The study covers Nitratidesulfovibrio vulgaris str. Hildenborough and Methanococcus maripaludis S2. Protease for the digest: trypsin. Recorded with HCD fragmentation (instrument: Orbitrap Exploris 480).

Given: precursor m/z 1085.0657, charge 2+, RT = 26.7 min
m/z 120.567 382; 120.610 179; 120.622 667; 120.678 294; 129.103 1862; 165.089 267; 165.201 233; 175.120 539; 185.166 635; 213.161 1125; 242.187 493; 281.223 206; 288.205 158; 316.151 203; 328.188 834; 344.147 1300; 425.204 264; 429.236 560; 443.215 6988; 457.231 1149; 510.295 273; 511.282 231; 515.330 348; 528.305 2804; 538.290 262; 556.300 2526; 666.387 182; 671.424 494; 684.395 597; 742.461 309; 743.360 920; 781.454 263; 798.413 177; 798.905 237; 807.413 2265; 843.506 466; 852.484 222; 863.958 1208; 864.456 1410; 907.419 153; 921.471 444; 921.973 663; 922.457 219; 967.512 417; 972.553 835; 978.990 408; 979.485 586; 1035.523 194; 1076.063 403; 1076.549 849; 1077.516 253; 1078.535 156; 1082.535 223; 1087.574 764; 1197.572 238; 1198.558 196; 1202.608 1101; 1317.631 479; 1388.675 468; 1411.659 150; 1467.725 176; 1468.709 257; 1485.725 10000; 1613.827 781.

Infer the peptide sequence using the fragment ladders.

Since the precursor at m/z 1085.0657 has charge 2+, its neutral mass is 2168.117 Da.

y ions in order from the C-terminus, measured from water plus a proton (19.018):
y1 175.120: +156.102 = R
y2 288.205: +113.085 = L/I
y4 515.330: +227.125 = perhaps A + R, or L/I + N, or Q + V (order unknown)
y(n) 671.424: +156.094 = perhaps R, or G + V (order unknown)
y(n) 742.461: +71.037 = A
y(n) 843.506: +101.045 = T
y(n) 972.553: +129.047 = E
y(n) 1087.574: +115.021 = D
y(n) 1202.608: +115.034 = D
y(n) 1317.631: +115.023 = D
y(n) 1388.675: +71.044 = A
y(n) 1485.725: +97.050 = P
y(n) 1613.827: +128.102 = K
Whole peptide (MH+) minus the last y ion: 555.30 = a stretch that the mass alone does not identify

b series read N-terminus first; origin at a proton (1.007):
b2 213.161: +212.154 = perhaps L/I + V (order unknown)
b3 328.188: +115.027 = D
b4 443.215: +115.027 = D
b5 556.300: +113.085 = L/I
b6 684.395: +128.095 = K
b7 781.454: +97.059 = P
b8 852.484: +71.030 = A
b9 967.512: +115.028 = D
b10 1082.535: +115.023 = D
b11 1197.572: +115.037 = D

From these steps alone: <212.154>DDLKPADDDETA<156.094><227.125>LR. Any L could be I.

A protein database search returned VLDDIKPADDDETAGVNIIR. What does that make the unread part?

VL accounts for the 212.154 gap (calc. 212.152).
GV accounts for the 156.094 gap (calc. 156.090).
NI accounts for the 227.125 gap (calc. 227.127).
The peptide's calculated mass is 2168.096 Da.

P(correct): 0.99
Peak assignments:
m/z 175.120: y1
m/z 185.166: a2
m/z 213.161: b2
m/z 242.187: IK internal
m/z 288.205: y2
m/z 328.188: b3
m/z 344.147: LDD internal
m/z 425.204: b4-H2O
m/z 443.215: b4
m/z 457.231: LDDI internal
m/z 515.330: y4
m/z 528.305: a5
m/z 538.290: b5-H2O
m/z 556.300: b5
m/z 666.387: b6-H2O
m/z 671.424: y6
m/z 684.395: b6
m/z 742.461: y7
m/z 743.360: y14 2+
m/z 781.454: b7
m/z 798.413: y15-H2O 2+
m/z 798.905: y15-NH3 2+
m/z 807.413: y15 2+
m/z 843.506: y8
m/z 852.484: b8
m/z 863.958: y16 2+
m/z 864.456: y16 2+ M+1
m/z 921.471: y17 2+
m/z 921.973: y17 2+ M+1
m/z 967.512: b9
m/z 972.553: y9
m/z 978.990: y18 2+
m/z 979.485: y18 2+ M+1
m/z 1035.523: y19 2+
m/z 1076.063: precursor-H2O 2+
m/z 1076.549: precursor-NH3 2+
m/z 1082.535: b10
m/z 1087.574: y10
m/z 1197.572: b11
m/z 1202.608: y11
m/z 1317.631: y12
m/z 1388.675: y13
m/z 1467.725: y14-H2O
m/z 1468.709: y14-NH3
m/z 1485.725: y14
m/z 1613.827: y15